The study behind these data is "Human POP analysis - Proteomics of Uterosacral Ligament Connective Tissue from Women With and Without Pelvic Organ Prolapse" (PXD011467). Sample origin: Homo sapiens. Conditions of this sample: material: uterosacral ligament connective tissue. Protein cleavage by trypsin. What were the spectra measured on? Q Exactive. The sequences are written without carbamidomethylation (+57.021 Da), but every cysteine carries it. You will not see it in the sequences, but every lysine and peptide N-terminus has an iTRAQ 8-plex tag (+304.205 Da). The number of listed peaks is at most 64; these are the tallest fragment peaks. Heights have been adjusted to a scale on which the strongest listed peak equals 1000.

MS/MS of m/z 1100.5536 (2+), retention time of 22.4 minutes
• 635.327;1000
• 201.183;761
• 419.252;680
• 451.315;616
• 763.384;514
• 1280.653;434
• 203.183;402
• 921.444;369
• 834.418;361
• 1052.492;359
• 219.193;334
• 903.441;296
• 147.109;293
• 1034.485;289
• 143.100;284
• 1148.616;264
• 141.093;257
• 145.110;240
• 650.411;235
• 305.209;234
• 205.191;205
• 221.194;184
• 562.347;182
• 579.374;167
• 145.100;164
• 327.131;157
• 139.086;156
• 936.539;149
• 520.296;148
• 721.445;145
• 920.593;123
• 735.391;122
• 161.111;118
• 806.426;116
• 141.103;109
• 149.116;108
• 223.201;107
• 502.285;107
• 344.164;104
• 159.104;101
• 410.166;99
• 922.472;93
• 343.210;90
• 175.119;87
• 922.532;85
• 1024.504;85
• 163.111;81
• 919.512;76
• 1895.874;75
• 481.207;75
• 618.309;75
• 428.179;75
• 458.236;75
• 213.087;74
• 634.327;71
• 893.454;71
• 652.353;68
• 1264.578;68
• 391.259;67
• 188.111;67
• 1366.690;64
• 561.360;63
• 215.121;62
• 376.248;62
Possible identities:
#1 NTDQASMPDNTAAQK: 99%
Modifications: only the fixed ones
Chemical formula: C76[13C]14H150N26[15N]2O33S
Precursor error: -5.7 ppm
Matched intensity: 55%
Backbone bonds with an ion: 12 of 14
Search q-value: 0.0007
Measured neutral mass: 2199.093 Da
Stretches of unproven order: P8-D9, N10-T11
Assigned peaks: 213.087 internal-PD, 305.209 cleaved tag, 327.131 internal-PDN, 391.259 a1, 419.252 b1, 451.315 y1, 502.285 b2-H2O, 520.296 b2, 561.360 y2-H2O, 562.347 y2-NH3, 579.374 y2, 635.327 b3, 650.411 y3, 721.445 y4, 735.391 a4, 763.384 b4, 806.426 a5, 834.418 b5, 893.454 a6, 903.441 b6-H2O, 919.512 y6-NH3, 921.444 b6, 936.539 y6, 1024.504 a7, 1034.485 b7-H2O, 1052.492 b7, 1148.616 y8, 1264.578 b9, 1366.690 y10